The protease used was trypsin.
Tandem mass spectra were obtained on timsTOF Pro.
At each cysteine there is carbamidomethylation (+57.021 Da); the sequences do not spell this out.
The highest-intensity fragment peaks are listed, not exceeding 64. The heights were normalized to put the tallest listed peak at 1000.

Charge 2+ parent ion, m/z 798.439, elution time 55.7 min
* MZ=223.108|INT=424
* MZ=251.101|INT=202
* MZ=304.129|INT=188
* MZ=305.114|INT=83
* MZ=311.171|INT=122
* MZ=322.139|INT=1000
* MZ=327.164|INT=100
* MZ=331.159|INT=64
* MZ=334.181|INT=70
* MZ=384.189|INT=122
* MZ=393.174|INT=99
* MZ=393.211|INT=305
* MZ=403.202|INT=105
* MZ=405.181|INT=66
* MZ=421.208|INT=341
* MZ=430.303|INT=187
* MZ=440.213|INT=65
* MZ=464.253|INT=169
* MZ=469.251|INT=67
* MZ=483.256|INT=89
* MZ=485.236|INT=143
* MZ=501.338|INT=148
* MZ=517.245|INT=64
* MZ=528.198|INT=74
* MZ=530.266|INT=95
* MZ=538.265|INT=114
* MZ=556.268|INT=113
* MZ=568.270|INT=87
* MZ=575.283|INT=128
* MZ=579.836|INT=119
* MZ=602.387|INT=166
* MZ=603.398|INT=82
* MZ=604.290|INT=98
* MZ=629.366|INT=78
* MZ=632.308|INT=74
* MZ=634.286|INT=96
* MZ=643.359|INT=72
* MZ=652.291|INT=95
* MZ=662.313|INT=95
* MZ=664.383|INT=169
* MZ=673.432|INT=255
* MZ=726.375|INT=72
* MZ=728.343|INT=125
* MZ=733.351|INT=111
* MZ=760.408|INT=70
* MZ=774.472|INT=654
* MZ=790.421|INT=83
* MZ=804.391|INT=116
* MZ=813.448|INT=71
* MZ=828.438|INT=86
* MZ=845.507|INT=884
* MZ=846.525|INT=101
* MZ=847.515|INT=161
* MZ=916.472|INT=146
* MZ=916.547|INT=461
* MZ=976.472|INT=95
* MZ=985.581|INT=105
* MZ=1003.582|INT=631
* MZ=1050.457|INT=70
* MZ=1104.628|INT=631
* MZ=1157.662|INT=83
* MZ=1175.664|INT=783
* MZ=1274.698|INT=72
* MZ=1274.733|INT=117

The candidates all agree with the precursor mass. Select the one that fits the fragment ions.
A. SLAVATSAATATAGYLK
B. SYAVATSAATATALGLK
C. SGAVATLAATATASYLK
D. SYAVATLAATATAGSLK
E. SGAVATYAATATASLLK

B, namely SYAVATSAATATALGLK. How many b and y ions does each candidate match? 0 for A, 13 for B, 0 for C, 7 for D and 0 for E.

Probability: 0.99
Explained peaks: 223.108 a(2), 251.101 b(2), 304.129 b(3)-H2O, 322.139 b(3), 331.159 internal ATSA, 393.211 a(4), 403.202 b(4)-H2O, 421.208 b(4), 430.303 y(4), 501.338 y(5), 575.283 b(6)-H2O, 602.387 y(6), 662.313 b(7)-H2O, 664.383 y(15)-H2O++, 733.351 b(8)-H2O, 774.472 y(8), 804.391 b(9)-H2O, 845.507 y(9), 916.547 y(10), 976.472 b(11)-H2O, 1003.582 y(11), 1104.628 y(12), 1157.662 y(13)-H2O, 1175.664 y(13), 1274.733 y(14)